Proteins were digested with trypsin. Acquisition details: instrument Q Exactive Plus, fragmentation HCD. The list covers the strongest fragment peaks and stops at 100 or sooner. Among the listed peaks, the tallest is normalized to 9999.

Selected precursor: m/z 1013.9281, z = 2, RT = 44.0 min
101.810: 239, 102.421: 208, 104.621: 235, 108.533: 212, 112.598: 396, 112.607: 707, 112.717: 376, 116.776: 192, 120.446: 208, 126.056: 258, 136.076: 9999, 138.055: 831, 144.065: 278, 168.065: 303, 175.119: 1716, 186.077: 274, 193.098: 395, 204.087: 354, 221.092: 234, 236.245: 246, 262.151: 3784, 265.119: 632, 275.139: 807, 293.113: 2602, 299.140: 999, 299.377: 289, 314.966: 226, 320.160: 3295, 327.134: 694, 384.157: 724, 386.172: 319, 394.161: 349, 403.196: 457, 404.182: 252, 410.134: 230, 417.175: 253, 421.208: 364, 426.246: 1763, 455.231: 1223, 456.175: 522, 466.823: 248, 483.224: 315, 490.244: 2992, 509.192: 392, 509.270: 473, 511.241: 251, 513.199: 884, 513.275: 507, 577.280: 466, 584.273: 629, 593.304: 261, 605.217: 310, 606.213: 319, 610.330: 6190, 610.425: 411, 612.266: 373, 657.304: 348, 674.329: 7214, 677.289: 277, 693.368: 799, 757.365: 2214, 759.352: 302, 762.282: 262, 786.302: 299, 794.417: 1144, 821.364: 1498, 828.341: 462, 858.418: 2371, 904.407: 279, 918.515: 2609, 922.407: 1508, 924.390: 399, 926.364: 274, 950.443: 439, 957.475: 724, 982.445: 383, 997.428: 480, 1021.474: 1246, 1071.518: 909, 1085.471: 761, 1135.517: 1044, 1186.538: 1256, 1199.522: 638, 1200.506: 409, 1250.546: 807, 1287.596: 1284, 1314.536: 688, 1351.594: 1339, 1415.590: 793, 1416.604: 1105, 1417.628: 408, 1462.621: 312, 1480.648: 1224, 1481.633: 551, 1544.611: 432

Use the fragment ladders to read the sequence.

The uncharged mass of the precursor at m/z 1013.9281 (2+) is 2025.842 Da.

y series | from C-terminus | start H2O + H+ (19.018):
y1 175.119: +156.101 = R
y ion 490.244: +315.125 = a gap, perhaps E + W
y ion 577.280: +87.036 = S
y ion 674.329: +97.049 = P
y ion 821.364: +147.035 = M(+15.99)
y ion 922.407: +101.043 = T
y ion 1085.471: +163.064 = Y
y ion 1199.522: +114.051 = N
y ion 1314.536: +115.014 = D
y ion 1415.590: +101.054 = T
Delta (MH+ - last y): 611.26 = a gap of unknown composition

b series | from N-terminus | start H+ (1.007):
b ion 320.160: +319.153 = a gap, perhaps R + Y
b ion 483.224: +163.064 = Y
b ion 612.266: +129.042 = E
b ion 828.341: +216.075 = a gap, perhaps D + T, or E + S

Reading, N- to C-terminus: [319.153]YETDNYTM[+15.9949]PS[315.125]R (unresolved stretches are given as masses).

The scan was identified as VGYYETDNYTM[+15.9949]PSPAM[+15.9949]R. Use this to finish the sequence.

VGY accounts for the 319.153 gap (calc. 319.153).
PAM[+15.9949] accounts for the 315.125 gap (calc. 315.125).
Calculated mass 2025.845 Da; observed 2025.842 Da.

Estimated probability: 0.99
Marked peaks: imm(Y) (136.076) | y1 (175.119) | b3 (320.160) | internal-GYY (384.157) | internal-YET (394.161) | y4-CH4SO (426.246) | a4 (455.231) | internal-YYE (456.175) | b4 (483.224) | y4 (490.244) | internal-GYYE (513.199) | y5-CH4SO (513.275) | y5 (577.280) | a5 (584.273) | y6-CH4SO (610.330) | b5 (612.266) | y6-NH3 (657.304) | y6 (674.329) | y7-CH4SO (757.365) | y7 (821.364) | b7 (828.341) | y8-CH4SO (858.418) | y8-H2O (904.407) | y8 (922.407) | y9-CH4SO (1021.474) | y9 (1085.471) | y10-CH4SO (1135.517) | y10 (1199.522) | y11-CH4SO (1250.546) | y11 (1314.536) | y12-CH4SO (1351.594) | y12 (1415.590) | y12 isotope (1416.604)